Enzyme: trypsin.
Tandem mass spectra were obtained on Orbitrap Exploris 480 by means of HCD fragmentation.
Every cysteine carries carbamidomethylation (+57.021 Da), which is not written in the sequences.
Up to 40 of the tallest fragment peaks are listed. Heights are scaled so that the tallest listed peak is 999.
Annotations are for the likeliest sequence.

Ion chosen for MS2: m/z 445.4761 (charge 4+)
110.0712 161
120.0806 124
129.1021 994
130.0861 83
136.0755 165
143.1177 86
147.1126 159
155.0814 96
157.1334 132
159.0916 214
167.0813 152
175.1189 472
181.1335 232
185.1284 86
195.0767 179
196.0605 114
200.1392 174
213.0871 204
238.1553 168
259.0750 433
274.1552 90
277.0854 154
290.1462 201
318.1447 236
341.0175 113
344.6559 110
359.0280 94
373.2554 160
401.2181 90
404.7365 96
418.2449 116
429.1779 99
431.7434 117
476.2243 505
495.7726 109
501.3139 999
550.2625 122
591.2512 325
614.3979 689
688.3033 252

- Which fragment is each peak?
  y1 +R at 175.12, y2 +D at 290.15, y3 +W at 476.22, y4 +D at 591.25, y5 +P at 688.30, y5^2+ at 344.66, b2 +LA at 185.13, b8^2+ at 431.74, b9^2+ +Q at 495.77, a2 at 157.13, int. PTVHD at 550.26, immonium H at 110.07, immonium W at 159.09

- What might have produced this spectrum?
  LAKPTVHDQTPDWDR
Probability correct: 99%

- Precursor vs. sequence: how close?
  Theoretical m/z = 445.4760, thus error = +0.3 ppm.

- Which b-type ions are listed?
  b2, b8 and b9.

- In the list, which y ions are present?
  y1, y2, y3, y4 and y5.